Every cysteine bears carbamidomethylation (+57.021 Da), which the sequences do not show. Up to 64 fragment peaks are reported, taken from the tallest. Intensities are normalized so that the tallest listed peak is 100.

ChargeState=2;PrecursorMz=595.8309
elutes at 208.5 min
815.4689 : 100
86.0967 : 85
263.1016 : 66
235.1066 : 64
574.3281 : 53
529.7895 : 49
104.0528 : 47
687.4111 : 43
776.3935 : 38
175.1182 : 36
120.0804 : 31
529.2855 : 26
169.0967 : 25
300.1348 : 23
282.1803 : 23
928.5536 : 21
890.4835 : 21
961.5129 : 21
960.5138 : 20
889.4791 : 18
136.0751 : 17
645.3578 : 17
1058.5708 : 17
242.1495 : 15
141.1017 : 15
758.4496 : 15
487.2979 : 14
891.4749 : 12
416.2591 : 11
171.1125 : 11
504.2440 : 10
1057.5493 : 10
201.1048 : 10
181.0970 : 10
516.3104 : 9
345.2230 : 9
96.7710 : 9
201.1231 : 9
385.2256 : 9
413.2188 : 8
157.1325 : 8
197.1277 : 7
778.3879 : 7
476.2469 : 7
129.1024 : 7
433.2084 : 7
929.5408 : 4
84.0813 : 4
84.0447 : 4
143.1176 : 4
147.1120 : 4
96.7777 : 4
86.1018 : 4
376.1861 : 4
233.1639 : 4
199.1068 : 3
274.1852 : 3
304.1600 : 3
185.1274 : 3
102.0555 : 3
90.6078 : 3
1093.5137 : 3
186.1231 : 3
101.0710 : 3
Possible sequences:
- DFLGALSAAAVR (secure)
PTMs: none; Formula: C53H87N15O16; Calculated monoisotopic mass: 1189.6455 Da; Precursor error: +1.4 ppm; Matched intensity: 55%; Backbone bonds with an ion: 10 of 11
Annotation:
- 175.1182: y1
- 274.1852: y2
- 345.2230: y3
- 416.2591: y4
- 487.2979: y5
- 574.3281: y6
- 687.4111: y7
- 758.4496: y8
- 815.4689: y9
- 928.5536: y10
- 263.1016: b2
- 376.1861: b3
- 433.2084: b4
- 504.2440: b5
- 235.1066: a2
- 476.2469: a5
- 143.1176: int. LG-CO
- 157.1325: int. AL-CO
- 171.1125: int. LG
- 185.1274: int. AL
- 201.1231: int. LS
- 242.1495: int. LGA
- 86.0967: Imm-L/I
- 120.0804: Imm-F

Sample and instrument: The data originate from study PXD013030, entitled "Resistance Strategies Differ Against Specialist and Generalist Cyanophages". The sample: organism: Synechococcus; treatment: cyanophage infection. Digestion was done with trypsin. Run on Q Exactive, fragmented with HCD.